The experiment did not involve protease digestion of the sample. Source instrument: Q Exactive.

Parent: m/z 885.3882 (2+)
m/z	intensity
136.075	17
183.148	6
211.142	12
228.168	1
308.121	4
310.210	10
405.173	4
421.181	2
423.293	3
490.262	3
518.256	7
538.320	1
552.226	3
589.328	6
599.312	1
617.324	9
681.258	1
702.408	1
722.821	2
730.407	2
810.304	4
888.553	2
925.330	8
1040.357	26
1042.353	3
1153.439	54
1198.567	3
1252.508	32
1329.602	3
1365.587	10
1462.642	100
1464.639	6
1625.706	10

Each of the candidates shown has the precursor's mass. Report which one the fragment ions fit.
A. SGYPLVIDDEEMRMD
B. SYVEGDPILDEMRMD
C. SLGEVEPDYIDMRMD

Best fit: A

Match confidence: 99%
Marked peaks: 136.075 = immonium Y, 183.148 = internal PL-CO, 211.142 = internal PL, 308.121 = b3, 310.210 = internal PLV, 405.173 = b4, 421.181 = y3, 423.293 = internal PLVI, 490.262 = a5, 518.256 = b5, 538.320 = internal PLVID, 552.226 = y4, 589.328 = a6, 599.312 = b6-H2O, 617.324 = b6, 681.258 = y5, 702.408 = a7, 722.821 = y12-H2O^2+, 730.407 = b7, 810.304 = y6, 925.330 = y7, 1040.357 = y8, 1153.439 = y9, 1252.508 = y10, 1365.587 = y11, 1462.642 = y12, 1625.706 = y13